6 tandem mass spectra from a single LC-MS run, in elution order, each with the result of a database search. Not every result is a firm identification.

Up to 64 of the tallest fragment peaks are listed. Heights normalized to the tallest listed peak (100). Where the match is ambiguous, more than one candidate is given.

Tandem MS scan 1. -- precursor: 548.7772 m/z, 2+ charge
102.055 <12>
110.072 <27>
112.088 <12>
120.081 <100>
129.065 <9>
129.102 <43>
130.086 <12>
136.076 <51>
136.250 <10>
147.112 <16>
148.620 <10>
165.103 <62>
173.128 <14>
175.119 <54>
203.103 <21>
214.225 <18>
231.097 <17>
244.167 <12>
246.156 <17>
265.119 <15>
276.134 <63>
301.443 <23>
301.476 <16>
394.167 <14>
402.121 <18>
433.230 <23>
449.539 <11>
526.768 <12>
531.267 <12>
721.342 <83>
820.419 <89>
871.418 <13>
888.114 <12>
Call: FQVSSATEAR with an M+1 precursor
Estimated confidence: 75%
Identified fragments: 120.081: immonium F, 820.419: y8, 276.134: b2, 175.119: y1, 203.103: int. TE-CO, 231.097: int. TE, 246.156: y2, 112.088: immonium R-NH3, 102.055: immonium E

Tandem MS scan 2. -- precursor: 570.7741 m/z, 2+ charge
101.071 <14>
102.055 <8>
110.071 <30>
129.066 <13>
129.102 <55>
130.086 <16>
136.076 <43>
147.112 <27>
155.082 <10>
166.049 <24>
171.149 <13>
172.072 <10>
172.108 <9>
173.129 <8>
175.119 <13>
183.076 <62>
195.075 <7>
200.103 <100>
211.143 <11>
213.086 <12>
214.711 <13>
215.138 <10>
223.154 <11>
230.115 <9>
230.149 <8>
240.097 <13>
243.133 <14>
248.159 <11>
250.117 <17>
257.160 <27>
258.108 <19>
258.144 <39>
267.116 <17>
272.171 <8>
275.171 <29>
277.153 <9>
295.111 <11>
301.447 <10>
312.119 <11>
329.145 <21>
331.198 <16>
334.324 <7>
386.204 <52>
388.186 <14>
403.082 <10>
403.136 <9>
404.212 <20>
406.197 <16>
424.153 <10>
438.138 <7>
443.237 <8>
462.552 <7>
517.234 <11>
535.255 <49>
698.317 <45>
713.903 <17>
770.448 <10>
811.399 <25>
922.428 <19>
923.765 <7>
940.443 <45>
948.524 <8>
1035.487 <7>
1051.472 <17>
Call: AQELYMEQK with an M+1 precursor
Estimated confidence: 99%
PTMs: none; Theoretical neutral mass: 1138.5329 Da; Share of listed intensity explained: 71%
Identified fragments: 200.103: b2, 183.076: b2-NH3, 129.102: y1-H2O, 386.204: y3-H2O, 535.255: y4, 698.317: y5, 940.443: y7, 136.076: immonium Y, 258.144: y2-NH3, 275.171: y2, 257.160: y2-H2O, 147.112: y1, 811.399: y6, 329.145: b3, 404.212: y3, 258.108: int. QE, 922.428: y7-H2O, 1051.472: y8-NH3, 267.116: int. YM-CO, 130.086: y1-NH3, 406.197: int. ELY, 388.186: int. ELY-H2O, 101.071: immonium Q, 243.133: int. EL, 240.097: int. QE-H2O, 312.119: b3-NH3, 295.111: int. YM, 424.153: int. YME, 215.138: int. EL-CO, 172.108: a2, 230.115: int. QE-CO, 277.153: int. LY, 102.055: immonium E

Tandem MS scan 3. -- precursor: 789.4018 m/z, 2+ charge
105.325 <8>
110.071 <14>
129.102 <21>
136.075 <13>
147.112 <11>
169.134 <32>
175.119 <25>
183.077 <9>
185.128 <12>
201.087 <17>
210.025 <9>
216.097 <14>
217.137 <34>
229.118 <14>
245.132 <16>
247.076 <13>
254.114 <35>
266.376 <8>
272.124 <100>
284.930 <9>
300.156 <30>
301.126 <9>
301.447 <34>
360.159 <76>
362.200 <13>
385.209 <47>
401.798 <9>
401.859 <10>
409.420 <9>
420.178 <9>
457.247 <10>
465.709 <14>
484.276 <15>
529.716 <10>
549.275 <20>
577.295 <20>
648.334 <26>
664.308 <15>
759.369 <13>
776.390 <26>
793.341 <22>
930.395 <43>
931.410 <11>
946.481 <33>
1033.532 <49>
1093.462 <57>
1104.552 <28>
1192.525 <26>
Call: LMDLASGIQASQSQK with an M+1 precursor
Estimated confidence: 99%
PTMs: none; Theoretical neutral mass: 1575.7927 Da; Share of listed intensity explained: 37%
Identified fragments: 360.159: b3, 1033.532: y10, 217.137: a2, 946.481: y9, 300.156: int. DLA, 1104.552: y11, 776.390: y7, 648.334: y6, 129.102: y1-H2O, 577.295: y5, 245.132: b2, 216.097: int. ASG, 759.369: y7-NH3, 362.200: y3, 147.112: y1

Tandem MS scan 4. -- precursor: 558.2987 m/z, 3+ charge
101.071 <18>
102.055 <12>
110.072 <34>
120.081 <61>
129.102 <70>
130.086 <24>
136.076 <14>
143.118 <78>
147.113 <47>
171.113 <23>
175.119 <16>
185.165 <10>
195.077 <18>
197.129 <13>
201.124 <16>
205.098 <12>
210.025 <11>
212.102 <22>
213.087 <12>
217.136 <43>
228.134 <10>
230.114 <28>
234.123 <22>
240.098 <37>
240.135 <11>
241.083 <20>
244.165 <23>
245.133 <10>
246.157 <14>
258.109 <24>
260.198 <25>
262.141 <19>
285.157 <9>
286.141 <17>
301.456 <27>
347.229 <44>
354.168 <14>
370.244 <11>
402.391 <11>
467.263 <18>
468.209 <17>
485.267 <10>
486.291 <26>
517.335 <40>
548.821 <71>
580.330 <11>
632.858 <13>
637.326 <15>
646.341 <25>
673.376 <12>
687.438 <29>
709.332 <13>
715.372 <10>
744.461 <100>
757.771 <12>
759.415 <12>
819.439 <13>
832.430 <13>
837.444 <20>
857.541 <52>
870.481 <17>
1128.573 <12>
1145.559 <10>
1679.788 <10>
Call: GLDIKQEELGDLVDK with an M+1 precursor
Estimated confidence: 99%
PTMs: none; Theoretical neutral mass: 1670.8727 Da; Share of listed intensity explained: 24%; Protein: Huntingtin-interacting protein 1 (HIP1, A0A0B8RZH9)
Identified fragments: 143.118: a2, 129.102: y1-H2O, 147.113: y1, 646.341: y6, 130.086: y1-NH3, 171.113: b2, 262.141: y2, 101.071: immonium Q, 286.141: b3, 637.326: y11^2+, 759.415: y7, 102.055: immonium E, 1145.559: y10

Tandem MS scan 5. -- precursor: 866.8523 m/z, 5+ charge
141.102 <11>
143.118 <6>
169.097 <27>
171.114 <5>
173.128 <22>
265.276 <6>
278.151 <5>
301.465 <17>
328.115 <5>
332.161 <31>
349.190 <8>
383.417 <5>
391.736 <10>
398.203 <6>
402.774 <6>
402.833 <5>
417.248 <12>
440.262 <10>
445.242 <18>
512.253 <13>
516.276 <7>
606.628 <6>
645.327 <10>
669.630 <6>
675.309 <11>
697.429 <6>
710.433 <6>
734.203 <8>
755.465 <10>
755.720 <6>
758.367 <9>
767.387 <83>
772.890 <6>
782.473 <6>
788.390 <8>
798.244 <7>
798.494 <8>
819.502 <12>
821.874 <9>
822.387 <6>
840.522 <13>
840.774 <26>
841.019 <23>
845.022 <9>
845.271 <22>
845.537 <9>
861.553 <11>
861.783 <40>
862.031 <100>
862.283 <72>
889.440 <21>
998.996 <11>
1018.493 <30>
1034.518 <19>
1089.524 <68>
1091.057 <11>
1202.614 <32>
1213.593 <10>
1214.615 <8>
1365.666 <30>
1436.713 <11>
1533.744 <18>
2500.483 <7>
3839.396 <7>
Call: LSFISLELC[Carbamidomethyl]M[Oxidation]LQKLTFLDLRNNFLNSLPEEMESLVR with an M+1 precursor
Estimated confidence: 50%
Identified fragments: 1089.524: y9, 1202.614: y10, 173.128: a2, 889.440: y15^2+, 645.327: y11^2+

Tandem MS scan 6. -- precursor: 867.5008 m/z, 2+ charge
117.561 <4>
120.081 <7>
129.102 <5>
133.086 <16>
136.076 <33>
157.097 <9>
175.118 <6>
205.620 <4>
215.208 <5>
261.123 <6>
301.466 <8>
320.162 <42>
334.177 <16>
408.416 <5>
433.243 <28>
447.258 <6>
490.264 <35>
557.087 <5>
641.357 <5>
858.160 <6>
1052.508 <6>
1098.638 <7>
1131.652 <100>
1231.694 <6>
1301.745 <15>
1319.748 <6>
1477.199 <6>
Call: [Carbamyl]-LYLGLPYLTAIQGLR
Estimated confidence: 40%
Identified fragments: 1131.652: y10, 320.162: b2, 490.264: b4, 136.076: immonium Y, 433.243: b3, 334.177: int. YLG, 1301.745: y12, 157.097: b1, 447.258: int. YLGL, 175.118: y1, 261.123: int. PY, 129.102: a1

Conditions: Taxonomy: Sus scrofa domesticus. The peptides result from digestion with trypsin. Recorded with HCD fragmentation (instrument: Q Exactive HF).